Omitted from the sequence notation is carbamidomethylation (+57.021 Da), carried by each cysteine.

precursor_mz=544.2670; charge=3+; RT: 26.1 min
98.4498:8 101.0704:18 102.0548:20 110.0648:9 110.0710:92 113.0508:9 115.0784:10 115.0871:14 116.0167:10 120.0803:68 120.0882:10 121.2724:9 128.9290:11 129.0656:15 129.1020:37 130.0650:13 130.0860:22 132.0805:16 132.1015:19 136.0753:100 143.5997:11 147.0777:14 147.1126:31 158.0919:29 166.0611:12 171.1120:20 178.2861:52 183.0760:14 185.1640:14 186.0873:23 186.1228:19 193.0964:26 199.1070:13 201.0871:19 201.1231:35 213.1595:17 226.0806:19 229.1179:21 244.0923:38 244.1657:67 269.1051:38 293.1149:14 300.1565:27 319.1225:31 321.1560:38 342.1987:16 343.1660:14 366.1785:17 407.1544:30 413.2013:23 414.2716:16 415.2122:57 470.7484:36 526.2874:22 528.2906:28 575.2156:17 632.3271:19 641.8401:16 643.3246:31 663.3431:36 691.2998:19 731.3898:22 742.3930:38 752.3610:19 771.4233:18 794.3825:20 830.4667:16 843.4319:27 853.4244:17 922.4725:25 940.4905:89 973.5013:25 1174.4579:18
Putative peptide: AGGYENVPTVDIHMK (99%)
Mods: none
Theoretical neutral mass: 1629.7821 Da
Intensity explained: 47%
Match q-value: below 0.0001
Precursor neutral mass: 1629.779 Da
Order taken from the database: A1-G2, Y4-V7, H13-M14
Matched peaks:
| m/z | ion |
|---|---|
| 101.0704 | a2 |
| 102.0548 | imm(E) |
| 110.0710 | imm(H) |
| 129.0656 | b2 |
| 129.1020 | y1-H2O |
| 130.0860 | y1-NH3 |
| 136.0753 | imm(Y) |
| 147.1126 | y1 |
| 158.0919 | a3 |
| 186.0873 | b3 |
| 366.1785 | internal-DIH |
| 407.1544 | internal-YEN |
| 413.2013 | internal-PTVD |
| 415.2122 | y3 |
| 470.7484 | y8++ |
| 526.2874 | internal-PTVDI |
| 528.2906 | y4 |
| 575.2156 | b6-NH3 |
| 643.3246 | y5 |
| 663.3431 | internal-PTVDIH |
| 691.2998 | b7 |
| 742.3930 | y6 |
| 843.4319 | y7 |
| 922.4725 | y8-H2O |
| 940.4905 | y8 |

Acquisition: Taxonomy: Homo sapiens. The study asks how leader and follower cell subpopulations, isolated from a collectively invading cancer cell population by image-guided selection (SaGA), communicate during cooperative invasion. Conditioned media from the two subpopulations were compared by label-free proteomics to define differences in their secreted proteins. Conditions of this sample: material: conditioned medium; strain: leader subpopulation. Protease for the digest: trypsin. Which instrument and fragmentation? Thermo Orbitrap Fusion Lumos Tribrid and HCD.